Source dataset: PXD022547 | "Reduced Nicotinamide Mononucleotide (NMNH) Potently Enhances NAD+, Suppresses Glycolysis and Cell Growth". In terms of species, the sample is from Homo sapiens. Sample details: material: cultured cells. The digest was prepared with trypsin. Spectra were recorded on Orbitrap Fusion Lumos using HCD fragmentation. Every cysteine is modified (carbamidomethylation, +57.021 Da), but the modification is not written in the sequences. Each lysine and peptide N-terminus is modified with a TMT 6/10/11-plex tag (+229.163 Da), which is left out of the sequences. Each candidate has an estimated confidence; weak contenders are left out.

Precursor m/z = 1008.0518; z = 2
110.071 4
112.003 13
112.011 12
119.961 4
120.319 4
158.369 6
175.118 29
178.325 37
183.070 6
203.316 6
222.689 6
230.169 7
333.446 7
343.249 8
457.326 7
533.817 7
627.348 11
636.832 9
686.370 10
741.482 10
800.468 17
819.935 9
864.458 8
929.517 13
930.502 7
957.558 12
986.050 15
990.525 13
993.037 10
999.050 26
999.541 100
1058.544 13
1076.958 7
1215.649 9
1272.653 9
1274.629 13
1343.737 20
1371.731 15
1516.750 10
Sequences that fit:
1. IRLESEEEGVPSTAIR	0.99
Modified residues: only the fixed ones
Molecular formula: C83[13C]4H148N23[15N]O30
Calculated mass: 2014.0898 Da
Mass error: -0.4 ppm
Matched intensity: 67%
Backbone bonds with an ion: 10 of 15
From protein: Cyclin-dependent kinase 1 (CDK1, P06493)
Protein positions: 35-50
Protein's organism: Homo sapiens
Order taken from the database: L3-E4, S5-E6, P11-A14
Peak labels:
175.118,y1
800.468,y8
929.517,y9
1058.544,y10
1274.629,y12
1516.750,y14
343.249,b1
741.482,b4
957.558,b6
1215.649,b8
1272.653,b9
636.832,b9^2+
1371.731,b10
686.370,b10^2+
864.458,b14^2+
627.348,y6-17
819.935,b13-18^2+
1343.737,a10
999.050,precursor-18^2+
999.541,precursor-17^2+
230.169,whole tag